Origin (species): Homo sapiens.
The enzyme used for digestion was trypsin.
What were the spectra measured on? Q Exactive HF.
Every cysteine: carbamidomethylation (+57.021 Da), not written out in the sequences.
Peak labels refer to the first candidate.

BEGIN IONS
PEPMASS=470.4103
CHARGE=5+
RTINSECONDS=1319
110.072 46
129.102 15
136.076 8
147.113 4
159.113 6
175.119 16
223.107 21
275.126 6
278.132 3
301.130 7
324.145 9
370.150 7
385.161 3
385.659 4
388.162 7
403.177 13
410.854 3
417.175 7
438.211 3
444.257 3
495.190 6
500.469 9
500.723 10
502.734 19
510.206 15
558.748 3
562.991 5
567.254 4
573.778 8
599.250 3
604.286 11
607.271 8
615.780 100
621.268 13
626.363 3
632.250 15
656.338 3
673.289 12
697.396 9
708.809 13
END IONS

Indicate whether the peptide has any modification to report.
None.

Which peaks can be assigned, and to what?
m/z 175.12: y1+ +R
m/z 444.26: y4+ +PTA
m/z 604.29: y5+ +C
m/z 438.21: y7++ +RD
m/z 502.73: y8++ +E
m/z 567.25: y9++ +E
m/z 615.78: y10++ +P
m/z 410.85: y10+++
m/z 673.29: y11++ +D
m/z 708.81: y12++ +A
m/z 621.27: y16+++
m/z 558.75: y9-NH3++
m/z 607.27: y10-NH3++
m/z 159.11: a2+
m/z 275.13: internal HH
m/z 301.13: internal YH
m/z 370.15: internal SYH-H2O
m/z 388.16: internal SYH
m/z 110.07: imm(H)
m/z 136.08: imm(Y)

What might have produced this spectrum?
  VSYHHGNHADPEERDCPTAR, 99%

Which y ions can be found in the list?
y1, y4, y5, y7, y8, y9, y10, y11, y12 and y16.

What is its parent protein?
Peroxisomal sarcosine oxidase (PIPOX, Q9P0Z9), residues 270 to 289.